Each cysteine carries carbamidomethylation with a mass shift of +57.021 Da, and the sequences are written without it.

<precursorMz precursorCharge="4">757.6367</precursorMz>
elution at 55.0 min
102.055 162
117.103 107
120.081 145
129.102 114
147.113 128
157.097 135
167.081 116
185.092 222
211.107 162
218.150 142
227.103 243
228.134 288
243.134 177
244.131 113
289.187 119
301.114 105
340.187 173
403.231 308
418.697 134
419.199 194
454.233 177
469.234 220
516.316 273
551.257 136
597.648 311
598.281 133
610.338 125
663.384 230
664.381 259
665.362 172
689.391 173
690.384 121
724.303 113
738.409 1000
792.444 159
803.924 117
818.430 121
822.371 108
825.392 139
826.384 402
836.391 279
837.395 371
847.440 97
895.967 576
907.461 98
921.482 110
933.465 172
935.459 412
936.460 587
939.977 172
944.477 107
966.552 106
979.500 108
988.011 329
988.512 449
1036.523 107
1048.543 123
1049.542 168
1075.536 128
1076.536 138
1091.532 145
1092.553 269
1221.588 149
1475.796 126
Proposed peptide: VQPEIEELDPSPSMPGQQVLDKHQLGR
Posterior probability: 0.90
Not ruled out: none close
Mass error: +1.5 ppm; Cleavages seen: 10 of 26; Residues the ladder does not order: V1-Q2, P3-E4, I5-E7, L8-D9, P10-S11, P15-V19, L20-K22, H23-R27
Annotated peaks:
102.055 162 (Imm-E)
117.103 107 (?)
120.081 145 (?)
129.102 114 (?)
147.113 128 (?)
157.097 135 (?)
167.081 116 (?)
185.092 222 (?)
211.107 162 (b2-NH3)
218.150 142 (?)
227.103 243 (?)
228.134 288 (b2)
243.134 177 (?)
244.131 113 (?)
289.187 119 (?)
301.114 105 (?)
340.187 173 (internal-PEI)
403.231 308 (?)
418.697 134 (?)
419.199 194 (?)
454.233 177 (b4)
469.234 220 (?)
516.316 273 (?)
551.257 136 (?)
597.648 311 (y16³⁺)
598.281 133 (?)
610.338 125 (y5)
663.384 230 (?)
664.381 259 (?)
665.362 172 (?)
689.391 173 (?)
690.384 121 (?)
724.303 113 (?)
738.409 1000 (y13²⁺)
792.444 159 (?)
803.924 117 (y14²⁺)
818.430 121 (?)
822.371 108 (?)
825.392 139 (b7)
826.384 402 (?)
836.391 279 (?)
837.395 371 (?)
847.440 97 (y15²⁺)
895.967 576 (y16²⁺)
907.461 98 (?)
921.482 110 (?)
933.465 172 (?)
935.459 412 (?)
936.460 587 (?)
939.977 172 (?)
944.477 107 (?)
966.552 106 (y8)
979.500 108 (y18-NH3²⁺)
988.011 329 (y18²⁺)
988.512 449 (y18²⁺ 13C)
1036.523 107 (y19-H2O²⁺)
1048.543 123 (?)
1049.542 168 (?)
1075.536 128 (?)
1076.536 138 (?)
1091.532 145 (?)
1092.553 269 (?)
1221.588 149 (?)
1475.796 126 (y13)

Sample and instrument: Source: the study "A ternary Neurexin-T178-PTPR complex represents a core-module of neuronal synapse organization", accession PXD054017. The study's record names Mus musculus and Rattus norvegicus. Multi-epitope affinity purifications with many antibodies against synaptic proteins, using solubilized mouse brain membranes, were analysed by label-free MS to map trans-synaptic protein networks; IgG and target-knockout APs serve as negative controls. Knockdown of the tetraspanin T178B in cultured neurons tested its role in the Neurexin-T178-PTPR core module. Sample details: genotype: T178B knockdown (shRNA); treatment: affinity purification with anti-PTPRS; method: Q Exactive HF-X, HCD top25. Peptides were generated by digestion with trypsin.